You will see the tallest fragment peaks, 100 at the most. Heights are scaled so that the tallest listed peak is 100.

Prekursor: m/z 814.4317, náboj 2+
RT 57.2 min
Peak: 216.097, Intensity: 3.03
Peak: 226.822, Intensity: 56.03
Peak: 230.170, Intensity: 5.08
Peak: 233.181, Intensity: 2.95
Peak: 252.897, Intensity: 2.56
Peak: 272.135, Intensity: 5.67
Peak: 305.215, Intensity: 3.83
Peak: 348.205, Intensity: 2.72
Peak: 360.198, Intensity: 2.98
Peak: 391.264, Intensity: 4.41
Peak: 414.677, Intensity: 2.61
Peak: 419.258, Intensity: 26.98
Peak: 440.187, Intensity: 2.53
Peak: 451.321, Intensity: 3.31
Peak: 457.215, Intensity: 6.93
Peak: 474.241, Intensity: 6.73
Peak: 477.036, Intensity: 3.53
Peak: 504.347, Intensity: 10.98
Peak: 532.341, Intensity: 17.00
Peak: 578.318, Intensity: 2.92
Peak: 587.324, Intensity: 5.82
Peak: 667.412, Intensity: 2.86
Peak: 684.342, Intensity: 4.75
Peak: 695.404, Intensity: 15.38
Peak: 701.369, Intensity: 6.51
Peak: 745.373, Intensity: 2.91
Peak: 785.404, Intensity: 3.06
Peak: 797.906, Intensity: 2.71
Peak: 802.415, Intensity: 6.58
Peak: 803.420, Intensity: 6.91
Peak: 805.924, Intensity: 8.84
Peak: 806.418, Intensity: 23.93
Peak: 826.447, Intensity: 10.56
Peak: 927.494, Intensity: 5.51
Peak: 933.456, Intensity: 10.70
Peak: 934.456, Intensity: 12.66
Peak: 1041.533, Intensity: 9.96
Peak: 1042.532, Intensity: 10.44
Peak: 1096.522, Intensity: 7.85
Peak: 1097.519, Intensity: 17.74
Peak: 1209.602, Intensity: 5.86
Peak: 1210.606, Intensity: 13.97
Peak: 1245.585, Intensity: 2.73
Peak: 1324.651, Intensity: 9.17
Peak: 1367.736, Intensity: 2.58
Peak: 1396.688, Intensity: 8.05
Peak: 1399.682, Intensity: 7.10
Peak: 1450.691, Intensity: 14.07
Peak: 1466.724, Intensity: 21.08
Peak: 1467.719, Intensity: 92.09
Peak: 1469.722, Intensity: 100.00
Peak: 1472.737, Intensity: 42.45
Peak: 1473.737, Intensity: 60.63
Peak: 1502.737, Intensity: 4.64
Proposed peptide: [TMTpro]-NLYMTNINANR (prob. 99%)
Modifications: a TMTpro tag on the N-terminus
Calculated monoisotopic mass: 1626.8473 Da
Precursor mass error: +1.0 ppm
Bonds covered: 8 of 10
Observed mass: 1626.849 Da
Order not fixed by the main ion series: A9-R11
Peak labels:
* 360.198 = y3
* 474.241 = y4
* 587.324 = y5
* 701.369 = y6
* 802.415 = y7
* 933.456 = y8
* 1096.522 = y9
* 1209.602 = y10
* 419.258 = b1
* 532.341 = b2
* 695.404 = b3
* 826.447 = b4
* 927.494 = b5
* 1041.533 = b6
* 272.135 = y2-NH3
* 457.215 = y4-NH3
* 684.342 = y6-NH3
* 391.264 = a1
* 504.347 = a2
* 667.412 = a3
* 805.924 = precursor-NH3++
* 305.215 = whole tag
* 934.456 = y8 13C
* 1042.532 = b6 13C

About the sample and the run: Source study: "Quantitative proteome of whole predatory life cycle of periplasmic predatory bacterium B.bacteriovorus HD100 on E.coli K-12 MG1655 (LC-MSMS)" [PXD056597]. Sample species: Bdellovibrio bacteriovorus HD100. Sample conditions: strain: HD100 and K-12 MG1655; material: cell pellet; genotype: wild type; medium: Ca/HEPES buffer. Digestion: trypsin. The instrument was Orbitrap Fusion Lumos.